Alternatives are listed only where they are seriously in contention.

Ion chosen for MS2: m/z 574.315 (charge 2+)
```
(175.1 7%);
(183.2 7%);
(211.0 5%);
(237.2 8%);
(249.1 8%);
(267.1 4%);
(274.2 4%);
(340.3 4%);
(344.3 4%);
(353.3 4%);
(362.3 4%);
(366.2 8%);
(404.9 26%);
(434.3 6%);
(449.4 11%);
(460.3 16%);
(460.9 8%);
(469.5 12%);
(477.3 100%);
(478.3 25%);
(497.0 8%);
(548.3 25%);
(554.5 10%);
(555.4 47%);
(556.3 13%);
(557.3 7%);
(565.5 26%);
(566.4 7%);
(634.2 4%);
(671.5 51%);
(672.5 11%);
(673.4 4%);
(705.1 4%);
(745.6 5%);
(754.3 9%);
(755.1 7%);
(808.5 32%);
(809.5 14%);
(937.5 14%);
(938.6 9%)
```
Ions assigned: 175.1: y1 +R; 274.2: y2 +V; 671.5: y6; 808.5: y7 +H; 404.9: y7²⁺; 937.5: y8 +E; 469.5: y8²⁺; 340.3: b3 +(+26.02)-ALE; 477.3: b4 +H; 673.4: b6 +VP; 344.3: y3-NH3; 183.2: a2; 449.4: a4; 460.3: b4-NH3 or y8-H2O²⁺; 565.5: precursor-H2O²⁺; 478.3: b4 M+1; 672.5: y6 M+1; 809.5: y7 M+1; 938.6: y8 M+1
Candidate sequences:
- (+26.02)-ALEHVPNSVR - 0.85
Modifications: an acetaldehyde adduct on the N-terminus; Calculated mass: 1146.6146 Da; Bond coverage: 6 of 9; Protein match: Pre-mRNA-processing factor 6 (PRPF6, O94906); Species: Homo sapiens; Residues the ladder does not order: A1-L2, V5-P6, N7-S8

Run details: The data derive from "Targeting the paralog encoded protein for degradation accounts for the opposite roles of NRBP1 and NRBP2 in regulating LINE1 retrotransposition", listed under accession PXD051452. Organism(s): Homo sapiens. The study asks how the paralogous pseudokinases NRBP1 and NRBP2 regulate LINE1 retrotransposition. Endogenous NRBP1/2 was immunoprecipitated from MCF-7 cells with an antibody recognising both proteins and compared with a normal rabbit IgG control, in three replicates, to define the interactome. Sample details: strain: MCF-7; material: cells; extract: immunoprecipitate, in-gel trypsin digest. Peptides were generated by digestion with trypsin. Fragment masses are of low resolution, good to about 0.5 m/z.